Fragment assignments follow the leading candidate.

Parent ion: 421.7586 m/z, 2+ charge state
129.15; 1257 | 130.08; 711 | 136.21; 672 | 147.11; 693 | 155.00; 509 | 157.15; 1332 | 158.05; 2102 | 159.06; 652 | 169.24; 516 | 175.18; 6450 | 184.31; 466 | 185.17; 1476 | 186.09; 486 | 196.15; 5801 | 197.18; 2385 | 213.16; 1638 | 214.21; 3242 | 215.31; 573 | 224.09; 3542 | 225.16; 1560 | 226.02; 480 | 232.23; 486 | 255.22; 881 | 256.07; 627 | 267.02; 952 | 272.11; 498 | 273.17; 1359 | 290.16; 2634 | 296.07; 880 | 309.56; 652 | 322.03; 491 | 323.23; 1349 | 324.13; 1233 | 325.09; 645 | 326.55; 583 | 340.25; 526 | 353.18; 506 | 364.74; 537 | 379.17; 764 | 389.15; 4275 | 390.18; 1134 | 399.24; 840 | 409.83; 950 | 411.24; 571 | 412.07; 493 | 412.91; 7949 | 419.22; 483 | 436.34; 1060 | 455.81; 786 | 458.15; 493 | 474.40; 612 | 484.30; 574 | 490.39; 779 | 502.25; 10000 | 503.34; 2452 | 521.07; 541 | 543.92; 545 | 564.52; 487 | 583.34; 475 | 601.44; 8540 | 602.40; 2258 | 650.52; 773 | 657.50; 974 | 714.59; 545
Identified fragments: 175.18 is y1 +R; 290.16 is y2 +D; 389.15 is y3 +V; 502.25 is y4 +L; 601.44 is y5 +V; 714.59 is y6 +L; 157.15 is y1-H2O; 158.05 is y1-NH3; 272.11 is y2-H2O; 273.17 is y2-NH3; 484.30 is y4-H2O; 583.34 is y5-H2O; 224.09 is b2-H2O; 323.23 is b3-H2O; 436.34 is b4-H2O; 650.52 is b6-H2O; 214.21 is a2; 412.91 is p-H2O 2+; 390.18 is y3 iso1; 503.34 is y4 iso1; 602.40 is y5 iso1
Putative peptide: QLVLVDR
Confidence in the match: very high, 99%
Formula: C37H67N11O11
Monoisotopic mass: 841.5022 Da
Mass error: +0.6 ppm
Bonds covered: 6 of 6
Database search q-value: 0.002
Order not fixed by the main ion series: none

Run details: Organism(s): Methylorubrum extorquens PA1. Conditions of this sample: strain: PA1; material: bacterial cells. The protease here was trypsin. Instrument = Orbitrap Fusion; fragmentation = HCD. Fragments were measured at unit resolution, so match them within 0.5 m/z.